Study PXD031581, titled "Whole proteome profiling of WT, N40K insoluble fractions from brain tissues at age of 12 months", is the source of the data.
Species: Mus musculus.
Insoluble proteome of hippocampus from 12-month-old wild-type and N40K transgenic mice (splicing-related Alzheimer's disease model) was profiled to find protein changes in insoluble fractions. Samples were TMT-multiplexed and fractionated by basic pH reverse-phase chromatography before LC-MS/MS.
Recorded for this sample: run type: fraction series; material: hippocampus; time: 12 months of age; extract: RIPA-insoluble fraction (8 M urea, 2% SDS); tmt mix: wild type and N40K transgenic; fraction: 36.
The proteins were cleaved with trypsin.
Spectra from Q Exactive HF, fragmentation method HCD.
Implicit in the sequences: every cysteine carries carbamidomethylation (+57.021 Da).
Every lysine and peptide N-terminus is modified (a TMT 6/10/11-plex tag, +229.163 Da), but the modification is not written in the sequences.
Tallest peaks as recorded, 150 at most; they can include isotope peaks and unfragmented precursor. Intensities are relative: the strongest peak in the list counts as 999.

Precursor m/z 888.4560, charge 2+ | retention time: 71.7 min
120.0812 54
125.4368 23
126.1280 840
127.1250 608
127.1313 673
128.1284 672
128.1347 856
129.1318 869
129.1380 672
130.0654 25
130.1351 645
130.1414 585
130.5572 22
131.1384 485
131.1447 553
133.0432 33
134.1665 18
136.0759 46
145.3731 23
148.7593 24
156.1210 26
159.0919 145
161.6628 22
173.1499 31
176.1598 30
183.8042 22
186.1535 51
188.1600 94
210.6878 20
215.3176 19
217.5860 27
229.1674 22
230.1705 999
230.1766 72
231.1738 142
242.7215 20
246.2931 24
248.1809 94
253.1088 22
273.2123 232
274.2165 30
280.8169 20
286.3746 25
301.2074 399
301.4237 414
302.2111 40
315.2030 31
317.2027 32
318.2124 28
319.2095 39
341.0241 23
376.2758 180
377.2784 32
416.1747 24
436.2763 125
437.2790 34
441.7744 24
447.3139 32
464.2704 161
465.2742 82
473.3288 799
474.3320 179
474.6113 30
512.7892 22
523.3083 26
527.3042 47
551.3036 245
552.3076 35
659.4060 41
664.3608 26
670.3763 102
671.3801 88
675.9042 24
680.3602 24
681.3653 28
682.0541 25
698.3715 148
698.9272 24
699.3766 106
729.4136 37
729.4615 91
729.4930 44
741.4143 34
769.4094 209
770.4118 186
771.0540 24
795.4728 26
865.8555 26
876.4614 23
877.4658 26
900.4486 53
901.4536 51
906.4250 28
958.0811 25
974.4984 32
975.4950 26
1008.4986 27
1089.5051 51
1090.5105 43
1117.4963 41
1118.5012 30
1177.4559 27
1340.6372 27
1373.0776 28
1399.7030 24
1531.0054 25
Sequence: AYSFAMGCWPK
Chance of being right: 99%
Could also be: none close
Molecular formula: C77[13C]8H124N16[15N]2O19S2 | Theoretical neutral mass: 1774.8941 Da | Error: +1.9 ppm | Intensity explained: 85% | Bond coverage: 9 of 10 | Protein: ERI1 exoribonuclease 3 (Eri3, Q8C460) | Position in protein: 278-288 | Measured neutral mass: 1774.897 Da
What each peak is: y(1) +K = 376.2758 | y(2) +P = 473.3288 | y(3) +W = 659.4060 | y(5) +GC = 876.4614 | b(1) +A = 301.2074 | b(2) +Y = 464.2704 | b(3) +S = 551.3036 | b(4) +F = 698.3715 | b(5) +A = 769.4094 | b(6) +M = 900.4486 | b(8) +GC = 1117.4963 | b(4)-H2O = 680.3602 | a(1) = 273.2123 | a(2) = 436.2763 | a(3) = 523.3083 | a(4) = 670.3763 | a(5) = 741.4143 | a(8) = 1089.5051 | F immonium = 120.0812 | C(cam) immonium = 133.0432 | Y immonium = 136.0759 | W immonium = 159.0919 | tag ion = 230.1705 | reporter ion = 126.1280 | reporter ion = 127.1250 | reporter ion = 127.1313 | reporter ion = 128.1284 | reporter ion = 128.1347 | reporter ion = 129.1318 | reporter ion = 129.1380 | reporter ion = 130.1351 | reporter ion = 130.1414 | reporter ion = 131.1384 | reporter ion = 131.1447 | tag ion isotope = 231.1738 | a(1) isotope = 274.2165 | b(1) isotope = 302.2111 | y(1) isotope = 377.2784 | a(2) isotope = 437.2790 | b(2) isotope = 465.2742 | y(2) isotope = 474.3320 | b(3) isotope = 552.3076 | a(4) isotope = 671.3801 | b(4) isotope = 699.3766 | b(5) isotope = 770.4118 | y(5) isotope = 877.4658 | b(6) isotope = 901.4536 | a(8) isotope = 1090.5105 | b(8) isotope = 1118.5012